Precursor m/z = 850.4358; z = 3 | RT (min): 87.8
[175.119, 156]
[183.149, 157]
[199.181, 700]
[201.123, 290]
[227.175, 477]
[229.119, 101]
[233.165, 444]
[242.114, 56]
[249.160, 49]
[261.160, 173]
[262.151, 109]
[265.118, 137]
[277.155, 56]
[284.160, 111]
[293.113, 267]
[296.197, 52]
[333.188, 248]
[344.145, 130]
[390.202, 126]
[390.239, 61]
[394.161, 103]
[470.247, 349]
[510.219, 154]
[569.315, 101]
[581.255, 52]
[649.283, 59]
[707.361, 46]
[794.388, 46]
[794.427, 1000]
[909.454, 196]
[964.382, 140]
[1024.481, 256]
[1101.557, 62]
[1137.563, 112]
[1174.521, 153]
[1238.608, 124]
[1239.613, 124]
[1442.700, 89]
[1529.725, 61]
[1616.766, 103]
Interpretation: LLYETSLLSSGFTLDDPQVHASR
Reliability: near certain
Other candidates: n/a
Modifications: none; Formula: C113H177N29O38; Mass error: +1.8 ppm; Intensity explained: 75%; Bond coverage: 16 of 22; Order not fixed by the main ion series: E4-S6, G11-F12, P17-Q18
Interpreted peaks: {"175.119": "y1", "262.151": "y2", "333.188": "y3", "470.247": "y4", "569.315": "y5", "794.427": "y7", "909.454": "y8", "1024.481": "y9", "1137.563": "y10", "1238.608": "y11", "1442.700": "y13", "1529.725": "y14", "1616.766": "y15", "227.175": "b2", "390.239": "b3", "707.361": "b6", "199.181": "a2", "201.123": "internal SL", "229.119": "internal LD", "249.160": "internal LY-28", "265.118": "internal YE-28", "277.155": "internal LY", "293.113": "internal YE", "344.145": "internal LDD", "394.161": "internal YET", "1239.613": "y11 M+1"}

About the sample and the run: Proteolysis was carried out with trypsin. Analysis was carried out on Q Exactive.